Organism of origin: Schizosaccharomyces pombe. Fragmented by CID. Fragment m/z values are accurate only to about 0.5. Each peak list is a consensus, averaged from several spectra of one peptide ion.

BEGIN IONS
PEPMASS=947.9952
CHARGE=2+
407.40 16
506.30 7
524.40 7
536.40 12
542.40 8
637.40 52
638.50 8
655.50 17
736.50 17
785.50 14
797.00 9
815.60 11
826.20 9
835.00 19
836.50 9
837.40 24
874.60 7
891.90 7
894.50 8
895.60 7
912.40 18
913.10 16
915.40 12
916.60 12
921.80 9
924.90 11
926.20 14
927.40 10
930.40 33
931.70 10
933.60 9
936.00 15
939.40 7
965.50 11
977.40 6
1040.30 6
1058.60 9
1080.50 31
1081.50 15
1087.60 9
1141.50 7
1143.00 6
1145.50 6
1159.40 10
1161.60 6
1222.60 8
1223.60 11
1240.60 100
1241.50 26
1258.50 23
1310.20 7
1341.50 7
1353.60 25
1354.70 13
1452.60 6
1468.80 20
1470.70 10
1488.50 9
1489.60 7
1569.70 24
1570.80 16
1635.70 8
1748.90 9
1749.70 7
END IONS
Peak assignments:
| m/z | ion |
|---|---|
| 407.40 | y3 +FLK |
| 536.40 | y4 +E |
| 637.40 | y5 +T |
| 736.50 | y6 +V |
| 837.40 | y7 +T |
| 965.50 | y8 +Q |
| 1080.50 | y9 +D |
| 1240.60 | y10 +C[Carbamidomethyl] |
| 1353.60 | y11 +I |
| 1468.80 | y12 +D |
| 1569.70 | y13 +T |
| 785.50 | y13²⁺ |
| 835.00 | y14²⁺ +V |
| 542.40 | b5 |
| 655.50 | b6 +I |
| 815.60 | b7 +C[Carbamidomethyl] |
| 930.40 | b8 +D |
| 1058.60 | b9 +Q |
| 1159.40 | b10 +T |
| 1258.50 | b11 +V |
| 1488.50 | b13 +TE |
| 1635.70 | b14 +F |
| 1748.90 | b15 +L |
| 1222.60 | y10-H2O |
| 1223.60 | y10-NH3 |
| 524.40 | b5-H2O |
| 912.40 | b8-H2O |
| 1141.50 | b10-H2O |
| 1341.50 | b12-H2O |
| 1470.70 | b13-H2O |
| 638.50 | y5 isotope |
| 1081.50 | y9 isotope |
| 1241.50 | y10 isotope |
| 1354.70 | y11 isotope |
| 1489.60 | b13 isotope |
| 1570.80 | y13 isotope |
Best hit: LLVTDIC[Carbamidomethyl]DQTVTEFLK (0.99)
Elemental formula: C84H139N19O28S | Theoretical neutral mass: 1893.9758 Da | Explained intensity: 73% | Bonds covered: 14 of 15 | Taxon: Schizosaccharomyces pombe | Order not shown by the fragments: none